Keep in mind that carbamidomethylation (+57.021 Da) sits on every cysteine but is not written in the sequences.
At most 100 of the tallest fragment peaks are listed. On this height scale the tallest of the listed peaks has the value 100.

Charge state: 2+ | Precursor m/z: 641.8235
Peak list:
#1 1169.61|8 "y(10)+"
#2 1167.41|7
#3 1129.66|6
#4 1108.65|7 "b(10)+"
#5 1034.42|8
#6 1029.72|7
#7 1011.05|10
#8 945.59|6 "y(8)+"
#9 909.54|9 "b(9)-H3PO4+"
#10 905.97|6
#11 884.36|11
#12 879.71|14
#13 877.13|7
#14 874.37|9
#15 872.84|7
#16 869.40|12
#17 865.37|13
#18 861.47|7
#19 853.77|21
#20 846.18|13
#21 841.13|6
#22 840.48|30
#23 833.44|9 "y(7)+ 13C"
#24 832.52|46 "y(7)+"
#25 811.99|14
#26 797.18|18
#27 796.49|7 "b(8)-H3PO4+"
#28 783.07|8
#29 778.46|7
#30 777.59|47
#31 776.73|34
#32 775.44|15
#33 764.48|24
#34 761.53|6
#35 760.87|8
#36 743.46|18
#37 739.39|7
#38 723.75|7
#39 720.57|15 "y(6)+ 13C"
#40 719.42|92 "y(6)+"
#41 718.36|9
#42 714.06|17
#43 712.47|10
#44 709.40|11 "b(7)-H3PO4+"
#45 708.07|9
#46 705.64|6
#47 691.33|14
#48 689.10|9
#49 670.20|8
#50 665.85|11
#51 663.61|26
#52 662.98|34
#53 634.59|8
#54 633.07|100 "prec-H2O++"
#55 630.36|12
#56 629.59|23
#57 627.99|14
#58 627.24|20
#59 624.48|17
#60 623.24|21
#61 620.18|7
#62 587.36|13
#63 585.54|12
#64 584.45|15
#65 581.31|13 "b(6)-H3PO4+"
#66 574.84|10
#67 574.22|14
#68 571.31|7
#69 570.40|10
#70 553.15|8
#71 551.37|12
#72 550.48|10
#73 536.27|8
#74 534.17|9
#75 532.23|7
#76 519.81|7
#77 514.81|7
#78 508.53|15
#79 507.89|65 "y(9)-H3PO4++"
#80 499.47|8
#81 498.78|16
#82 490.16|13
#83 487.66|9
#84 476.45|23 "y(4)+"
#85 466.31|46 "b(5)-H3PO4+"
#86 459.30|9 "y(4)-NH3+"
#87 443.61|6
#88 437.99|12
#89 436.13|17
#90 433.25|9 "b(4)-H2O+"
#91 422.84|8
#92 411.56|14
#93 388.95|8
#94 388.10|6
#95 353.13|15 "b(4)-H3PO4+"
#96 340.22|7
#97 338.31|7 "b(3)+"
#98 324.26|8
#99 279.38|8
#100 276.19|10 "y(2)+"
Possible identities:
#1 IGS[Phospho]LLDQSITR | 0.99
PTMs: phosphorylation on S3
Molecular formula: C51H92N15O21P
Monoisotopic mass: 1281.6330 Da
Precursor error: -0.4 ppm
Intensity explained: 34%
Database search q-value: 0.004
Measured neutral mass: 1281.632 Da

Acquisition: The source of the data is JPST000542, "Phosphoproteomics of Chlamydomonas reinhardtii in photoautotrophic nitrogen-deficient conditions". The study asks which phosphorylation events depend on the kinase TAR1 in Chlamydomonas reinhardtii under photoautotrophic nitrogen-deficient conditions with air containing 5% CO2. Wild type, the tar1-1 mutant and a third line (C1, probably a complemented line) were sampled at 0, 0.5 and 6 h, with four replicates each, for phosphoproteomics. Experimental condition: organism: Chlamydomonas reinhardtii; material: cells; medium: photoautotrophic, nitrogen-deficient, air with 5% CO2. Digestion protease: trypsin. Mass spectrometer used: LTQ Orbitrap. Fragment masses are of low resolution, good to about 0.5 m/z.